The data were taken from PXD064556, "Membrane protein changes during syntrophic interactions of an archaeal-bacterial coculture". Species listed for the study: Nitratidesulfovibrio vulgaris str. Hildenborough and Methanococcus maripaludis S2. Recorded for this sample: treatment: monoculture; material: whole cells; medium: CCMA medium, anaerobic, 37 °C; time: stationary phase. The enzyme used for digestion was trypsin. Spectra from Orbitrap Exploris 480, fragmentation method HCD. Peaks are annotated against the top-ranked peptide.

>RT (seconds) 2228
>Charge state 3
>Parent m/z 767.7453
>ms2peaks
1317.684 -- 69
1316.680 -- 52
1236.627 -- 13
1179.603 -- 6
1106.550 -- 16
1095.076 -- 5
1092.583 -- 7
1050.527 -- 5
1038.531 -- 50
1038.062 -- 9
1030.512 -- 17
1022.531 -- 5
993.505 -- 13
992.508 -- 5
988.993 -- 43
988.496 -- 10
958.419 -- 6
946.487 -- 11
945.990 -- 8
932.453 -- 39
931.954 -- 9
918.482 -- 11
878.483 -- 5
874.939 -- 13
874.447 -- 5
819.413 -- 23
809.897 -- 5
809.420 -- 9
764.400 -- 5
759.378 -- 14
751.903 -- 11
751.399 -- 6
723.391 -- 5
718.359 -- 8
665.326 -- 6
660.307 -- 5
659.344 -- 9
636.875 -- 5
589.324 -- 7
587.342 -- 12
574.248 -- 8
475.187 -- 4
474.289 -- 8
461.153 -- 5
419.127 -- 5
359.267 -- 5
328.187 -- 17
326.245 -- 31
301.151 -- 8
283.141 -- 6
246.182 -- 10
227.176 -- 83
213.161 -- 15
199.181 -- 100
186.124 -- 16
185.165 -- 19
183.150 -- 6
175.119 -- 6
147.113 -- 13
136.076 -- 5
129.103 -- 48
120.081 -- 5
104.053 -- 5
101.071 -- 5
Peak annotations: 199.18 (a2), 227.18 (b2), 1317.68 (y12 isotope), 1316.68 (y12), 129.10 (y1-H2O), 326.25 (b3), 819.41 (y7), 185.17 (IV-CO internal), 328.19 (VLD internal), 186.12 (GK internal), 1106.55 (y10), 213.16 (IV internal), 147.11 (y1), 918.48 (y8), 751.90 (y14++ isotope), 246.18 (y2), 988.50 (y18++), 931.95 (y17++), 474.29 (y4), 718.36 (y6), 301.15 (DGK internal), 589.32 (y5), 751.40 (y14++), 359.27 (y3), 419.13 (DMDG internal), 461.15 (TEDD internal), 874.45 (y16++), 104.05 (M immonium), 475.19 (LDMD internal)
Sequences that fit:
* LIVLDMDGKPIGMVTEDDIVK (prob. 0.99)
Modifications: none
Theoretical neutral mass: 2300.2008 Da
Precursor error: +5.8 ppm
Explained intensity: 62%
From protein: CBS domain-containing protein (MMP1016, Q6LYH5)
Measured neutral mass: 2300.214 Da
Order not fixed by the main ion series: M6-D7, G8-K9, P10-I11, G12-M13